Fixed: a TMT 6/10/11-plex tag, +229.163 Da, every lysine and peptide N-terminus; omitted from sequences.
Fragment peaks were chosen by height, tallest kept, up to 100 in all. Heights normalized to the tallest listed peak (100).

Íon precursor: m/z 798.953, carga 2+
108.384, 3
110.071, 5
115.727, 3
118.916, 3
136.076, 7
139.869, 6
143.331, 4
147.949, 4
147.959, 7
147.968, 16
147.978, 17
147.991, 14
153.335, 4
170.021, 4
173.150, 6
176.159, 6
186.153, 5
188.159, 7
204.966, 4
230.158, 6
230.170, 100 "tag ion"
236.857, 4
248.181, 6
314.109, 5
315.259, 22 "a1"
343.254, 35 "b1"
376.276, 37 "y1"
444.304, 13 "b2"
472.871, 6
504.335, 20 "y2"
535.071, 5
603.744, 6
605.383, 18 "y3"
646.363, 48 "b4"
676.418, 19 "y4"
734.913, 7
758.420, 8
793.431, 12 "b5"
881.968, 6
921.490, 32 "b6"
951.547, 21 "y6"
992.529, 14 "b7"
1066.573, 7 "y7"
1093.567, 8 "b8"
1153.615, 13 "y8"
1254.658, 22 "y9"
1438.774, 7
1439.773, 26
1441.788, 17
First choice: ITSDFQATQK
Confidence in the match: 99%
Formula: C65[13C]8H119N15[15N]2O22
Intensity explained: 65%
Bonds covered: 9 of 9
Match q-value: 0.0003
Neutral mass: 1595.891 Da

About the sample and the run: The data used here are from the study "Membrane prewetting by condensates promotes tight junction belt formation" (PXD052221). Organism: Canis lupus familiaris. Experimental condition: strain: MDCK-II. For digestion, trypsin was used. Tandem mass spectra were obtained on Orbitrap Fusion Lumos.